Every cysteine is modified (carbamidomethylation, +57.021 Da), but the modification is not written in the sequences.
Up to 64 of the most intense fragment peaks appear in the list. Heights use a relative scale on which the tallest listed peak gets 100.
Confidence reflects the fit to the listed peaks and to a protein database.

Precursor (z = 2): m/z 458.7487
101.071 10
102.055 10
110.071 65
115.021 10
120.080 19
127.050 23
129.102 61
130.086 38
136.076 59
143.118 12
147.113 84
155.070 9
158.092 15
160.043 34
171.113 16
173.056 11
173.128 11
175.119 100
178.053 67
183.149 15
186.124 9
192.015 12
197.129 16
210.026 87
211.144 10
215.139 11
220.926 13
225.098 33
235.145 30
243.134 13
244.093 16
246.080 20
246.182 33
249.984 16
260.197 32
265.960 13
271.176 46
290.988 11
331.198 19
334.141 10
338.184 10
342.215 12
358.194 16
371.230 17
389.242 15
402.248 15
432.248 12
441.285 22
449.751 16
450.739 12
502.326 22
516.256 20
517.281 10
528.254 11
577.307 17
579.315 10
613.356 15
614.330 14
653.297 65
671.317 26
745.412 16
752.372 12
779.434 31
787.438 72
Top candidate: HSLFGEVK, 99%
Calculated mass: 915.4814 Da; Bonds covered: 6 of 7; Source protein: Melanoma-associated antigen D1 (Tro, Q6DIC6); Residues: 715-722; Protein's organism: Mus musculus; Observed mass: 915.483 Da
Assigned peaks: 147.113 -> y_1 | 110.071 -> Imm-H | 129.102 -> y_1-H2O | 130.086 -> y_1-NH3 | 225.098 -> b_2 | 246.182 -> y_2 | 779.434 -> y_7 | 671.317 -> b_6 | 120.080 -> Imm-F | 752.372 -> b_7-H2O | 432.248 -> y_4 | 579.315 -> y_5 | 338.184 -> b_3 | 334.141 -> int FGE | 102.055 -> Imm-E

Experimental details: Source organism: Mus musculus. Recorded for this sample: strain: EGFP-SSC cell line; material: spermatogonial stem cell lysate; treatment: H3S10ph peptide bait; time: 48 h differentiation co-culture; extract: biotin-streptavidin peptide pull-down, on-bead digest. The peptides come from proteins digested with trypsin. The experiment used Orbitrap Fusion Lumos as its mass spectrometer. Fragment peaks have been charge-reduced to 1+ wherever their charge could be determined.